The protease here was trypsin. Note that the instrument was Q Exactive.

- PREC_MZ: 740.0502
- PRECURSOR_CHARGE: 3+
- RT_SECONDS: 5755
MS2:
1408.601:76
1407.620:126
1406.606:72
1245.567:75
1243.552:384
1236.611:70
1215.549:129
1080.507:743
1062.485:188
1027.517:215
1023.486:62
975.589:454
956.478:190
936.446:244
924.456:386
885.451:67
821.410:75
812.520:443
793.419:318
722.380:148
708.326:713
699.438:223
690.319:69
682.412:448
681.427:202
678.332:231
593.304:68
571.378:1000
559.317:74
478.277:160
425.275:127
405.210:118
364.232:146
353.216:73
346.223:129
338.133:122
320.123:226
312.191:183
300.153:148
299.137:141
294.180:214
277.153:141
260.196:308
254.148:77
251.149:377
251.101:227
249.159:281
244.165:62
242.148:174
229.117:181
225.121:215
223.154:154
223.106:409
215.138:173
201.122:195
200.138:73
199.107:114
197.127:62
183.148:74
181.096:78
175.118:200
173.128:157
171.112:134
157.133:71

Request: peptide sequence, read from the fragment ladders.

Converting the precursor at m/z 740.0502 (3+) to neutral mass gives 2217.129 Da.

y ions read from the C-terminal end; the starting point is water plus a proton (19.018):
y2 260.196: +241.178 = a gap that could be K + L/I
y 571.378: +311.182 = residues left unassigned
y 699.438: +128.060 = Q
y 812.520: +113.082 = L/I
y 975.589: +163.069 = Y
The whole peptide (MH+) lies 1242.55 above the last y ion, matching residues left unassigned

The b series is read from the N-terminus and starts from a proton (1.007):
b2 251.149: +250.142 = a gap that could be H + L/I
b3 364.232: +113.083 = L/I
b4 478.277: +114.045 = N
b5 593.304: +115.027 = D
b6 708.326: +115.022 = D
b7 821.410: +113.084 = L/I
b8 936.446: +115.036 = D
b9 1023.486: +87.040 = S
b10 1080.507: +57.021 = G
b11 1243.552: +163.045 = Y
b12 1406.606: +163.054 = Y

Reading, N- to C-terminus: <250.142>LNDDLDSGYYLQ<311.182><241.178> (unresolved stretches are given as masses). Leu and Ile weigh the same, so both are written L.

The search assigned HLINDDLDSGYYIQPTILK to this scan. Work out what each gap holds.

- HL: calculated 250.143, observed 250.142
- PTI: calculated 311.185, observed 311.182
- LK: calculated 241.179, observed 241.178
Peptide mass: 2217.132 Da (calculated).

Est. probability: 0.99
Fragment annotation:
- 171.112: internal PT-CO
- 181.096: internal PT-H2O
- 197.127: internal TI-H2O
- 199.107: internal PT
- 201.122: internal DL-CO
- 215.138: internal TI
- 223.154: a(2)
- 229.117: internal DL
- 242.148: internal IQ
- 249.159: internal YI-CO
- 251.149: b(2)
- 260.196: y(2)
- 277.153: internal YI
- 294.180: internal PTI-H2O
- 312.191: internal PTI
- 346.223: b(3)-H2O
- 364.232: b(3)
- 405.210: internal YIQ
- 425.275: internal PTIL
- 478.277: b(4)
- 571.378: y(5)
- 593.304: b(5)
- 681.427: y(6)-H2O
- 682.412: y(6)-NH3
- 690.319: b(6)-H2O
- 699.438: y(6)
- 708.326: b(6)
- 793.419: a(7)
- 812.520: y(7)
- 821.410: b(7)
- 936.446: b(8)
- 975.589: y(8)
- 1023.486: b(9)
- 1027.517: b(18)-H2O^2
- 1062.485: b(10)-H2O
- 1080.507: b(10)
- 1243.552: b(11)
- 1406.606: b(12)